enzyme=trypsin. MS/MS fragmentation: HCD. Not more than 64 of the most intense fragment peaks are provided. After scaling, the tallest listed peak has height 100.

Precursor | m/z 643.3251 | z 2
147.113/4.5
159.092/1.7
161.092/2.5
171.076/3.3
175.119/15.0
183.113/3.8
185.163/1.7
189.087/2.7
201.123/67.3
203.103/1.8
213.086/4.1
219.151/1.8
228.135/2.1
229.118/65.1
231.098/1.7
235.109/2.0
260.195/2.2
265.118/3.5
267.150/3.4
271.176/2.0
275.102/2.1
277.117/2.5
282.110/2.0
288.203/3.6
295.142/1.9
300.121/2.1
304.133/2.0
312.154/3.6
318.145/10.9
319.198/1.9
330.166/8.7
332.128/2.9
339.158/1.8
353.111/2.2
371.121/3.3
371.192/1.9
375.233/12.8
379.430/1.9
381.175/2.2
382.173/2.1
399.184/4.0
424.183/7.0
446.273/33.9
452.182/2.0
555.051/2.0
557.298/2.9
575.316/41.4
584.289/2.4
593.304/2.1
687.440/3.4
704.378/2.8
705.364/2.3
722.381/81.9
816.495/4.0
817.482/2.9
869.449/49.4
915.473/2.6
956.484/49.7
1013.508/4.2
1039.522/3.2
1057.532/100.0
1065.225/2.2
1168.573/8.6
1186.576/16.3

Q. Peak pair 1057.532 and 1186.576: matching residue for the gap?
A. The interval measures 129.044 and matches glutamate (E), residue mass 129.043.

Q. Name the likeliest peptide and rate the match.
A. VETSFFEASLR [99%]

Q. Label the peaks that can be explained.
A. 161.092 = internal TS-CO, 171.076 = internal TS-H2O, 175.119 = y1, 189.087 = internal TS, 201.123 = a2, 203.103 = internal ET-CO, 213.086 = internal ET-H2O, 229.118 = b2, 231.098 = internal ET, 235.109 = internal SF, 267.150 = internal FF-CO, 271.176 = y2-NH3, 277.117 = internal FE, 288.203 = y2, 295.142 = internal FF, 312.154 = b3-H2O, 330.166 = b3, 375.233 = y3, 399.184 = b4-H2O, 446.273 = y4, 575.316 = y5, 704.378 = y6-H2O, 722.381 = y6, 869.449 = y7, 956.484 = y8, 1039.522 = y9-H2O, 1057.532 = y9, 1168.573 = y10-H2O, 1186.576 = y10

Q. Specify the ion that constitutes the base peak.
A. The ion y9 accounts for m/z 1057.532: the last 9 residues (TSFFEASLR), charge 1+.

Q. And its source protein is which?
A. TIGR03545 family protein (Bd2946, Q6MJ40, Bdellovibrio bacteriovorus), residues 66 to 76.

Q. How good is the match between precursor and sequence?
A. By calculation the m/z is 643.3248, which means an error of +0.5 ppm.